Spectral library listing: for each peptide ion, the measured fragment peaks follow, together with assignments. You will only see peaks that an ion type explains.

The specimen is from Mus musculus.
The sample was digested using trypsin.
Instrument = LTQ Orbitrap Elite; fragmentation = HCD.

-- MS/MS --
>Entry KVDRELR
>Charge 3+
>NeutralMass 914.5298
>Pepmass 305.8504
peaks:
{394.225, 100.0} (y6++)
{287.177, 25.0} (y4++)
{344.691, 18.9} (y5++)
{288.204, 13.1} (y2+)
{300.176, 12.5} (precursor-NH3+++)
{175.119, 12.5} (y1+)
{671.348, 11.2} (y5-NH3+)
{500.247, 6.9} (internal VDRE)
{385.714, 4.7} (y6-NH3++)
{417.246, 4.3} (y3+)
{556.321, 3.1} (y4-NH3+)
{158.093, 2.9} (y1-NH3+)
{336.178, 2.6} (y5-NH3++)
{371.205, 2.6} (internal VDR)
{278.665, 2.0} (y4-NH3++)
{385.220, 1.8} (y6-H2O++)
{628.342, 1.6} (b5+)
{401.178, 1.1} (internal DRE)
Confidence in the match: 99%

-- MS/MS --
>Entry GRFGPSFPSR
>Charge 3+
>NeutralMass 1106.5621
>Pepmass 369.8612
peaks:
{359.204, 100.0} (y3+)
{120.081, 71.0} (imm. F)
{175.119, 47.0} (y1+)
{602.305, 30.0} (b6+)
{584.294, 25.1} (b6-H2O+)
{180.106, 24.8} (y3++)
{418.221, 18.0} (b4+)
{574.310, 17.9} (a6+)
{262.151, 17.7} (y2+)
{506.271, 11.0} (y4+)
{593.305, 9.4} (y5+)
{342.179, 8.3} (y3-NH3+)
{341.194, 7.6} (y3-H2O+)
{158.093, 5.1} (y1-NH3+)
{361.197, 5.1} (b3+)
Confidence in the match: 99%